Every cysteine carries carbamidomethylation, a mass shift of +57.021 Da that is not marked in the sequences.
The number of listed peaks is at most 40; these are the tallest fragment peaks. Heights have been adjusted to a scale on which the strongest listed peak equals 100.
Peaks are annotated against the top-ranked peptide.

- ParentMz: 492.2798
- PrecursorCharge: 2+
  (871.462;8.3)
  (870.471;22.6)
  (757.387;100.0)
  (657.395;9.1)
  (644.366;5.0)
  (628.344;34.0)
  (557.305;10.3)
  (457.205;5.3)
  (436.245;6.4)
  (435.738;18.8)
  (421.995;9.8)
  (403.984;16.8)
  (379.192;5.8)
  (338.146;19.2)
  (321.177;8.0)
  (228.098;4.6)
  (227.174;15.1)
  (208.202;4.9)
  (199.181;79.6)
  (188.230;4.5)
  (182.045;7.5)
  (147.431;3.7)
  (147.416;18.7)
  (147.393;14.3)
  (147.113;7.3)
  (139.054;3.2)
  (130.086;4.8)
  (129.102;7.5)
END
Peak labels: 147.113 -> y1; 321.177 -> y3; 557.305 -> y5; 628.344 -> y6; 757.387 -> y7; 379.192 -> y7^2; 870.471 -> y8; 435.738 -> y8^2; 227.174 -> b2; 129.102 -> y1-H2O; 130.086 -> y1-NH3; 199.181 -> a2; 338.146 -> internal EAH
First choice: LLEAHVSSK (confident)
Monoisotopic mass: 982.5447 Da; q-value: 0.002; Protein match: Mitotic spindle assembly checkpoint protein MAD1 (LOC113504159, A0A7E5WPQ0); Residues: 199-207; Protein's organism: Trichoplusia ni; Measured neutral mass: 982.545 Da; Order not shown by the fragments: H5-V6

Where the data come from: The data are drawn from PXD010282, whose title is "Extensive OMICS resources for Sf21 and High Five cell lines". Species listed for the study: Spodoptera frugiperda and Trichoplusia ni. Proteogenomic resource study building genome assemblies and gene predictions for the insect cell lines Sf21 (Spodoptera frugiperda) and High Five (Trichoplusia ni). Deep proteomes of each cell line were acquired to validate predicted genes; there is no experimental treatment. Sample details: strain: High Five; material: cells; extract: tryptic peptides, high pH reversed-phase prefractionated; method: MaxQuant Andromeda peak list, HCD FTMS. The enzyme used for digestion was trypsin. Note that fragments of known charge are reported as if singly charged.